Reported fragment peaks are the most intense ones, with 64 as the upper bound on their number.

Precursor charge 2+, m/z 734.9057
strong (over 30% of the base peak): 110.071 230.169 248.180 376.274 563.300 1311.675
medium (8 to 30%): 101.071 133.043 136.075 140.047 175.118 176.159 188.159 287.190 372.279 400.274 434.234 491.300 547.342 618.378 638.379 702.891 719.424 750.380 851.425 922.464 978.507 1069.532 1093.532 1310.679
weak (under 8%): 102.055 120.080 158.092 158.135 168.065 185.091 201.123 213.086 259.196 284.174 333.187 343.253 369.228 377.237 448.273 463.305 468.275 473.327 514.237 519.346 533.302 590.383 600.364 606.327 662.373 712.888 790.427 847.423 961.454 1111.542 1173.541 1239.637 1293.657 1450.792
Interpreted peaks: 120.080 = Imm-F; 230.169 = tag ion; 259.196 = a1; 287.190 = b1; 372.279 = a2; 376.274 = y1; 400.274 = b2; 491.300 = y2; 519.346 = a3; 547.342 = b3; 590.383 = a4; 600.364 = b4-18; 606.327 = y3; 618.378 = b4; 719.424 = b5; 750.380 = y5; 851.425 = y6; 922.464 = y7; 978.507 = b8; 1069.532 = y8; 1093.532 = b9
Top candidate: [TMT6plex]-GIFATGSDDK[TMT6plex] - very strong
Modified residues: a TMT 6/10/11-plex tag on the N-terminus and a TMT 6/10/11-plex tag on K10
Calculated mass: 1467.7975 Da
Mass error: -0.4 ppm
Source protein: Echinoderm microtubule-associated protein-like 6 (NEMVEDRAFT_v1g83511, A7RIZ6)
Measured neutral mass: 1467.797 Da

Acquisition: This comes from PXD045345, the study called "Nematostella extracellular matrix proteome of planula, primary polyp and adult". Derived from Nematostella vectensis. Sample details: material: decellularized mesoglea (extracellular matrix). Proteolysis was carried out with trypsin. Instrument used: Q Exactive.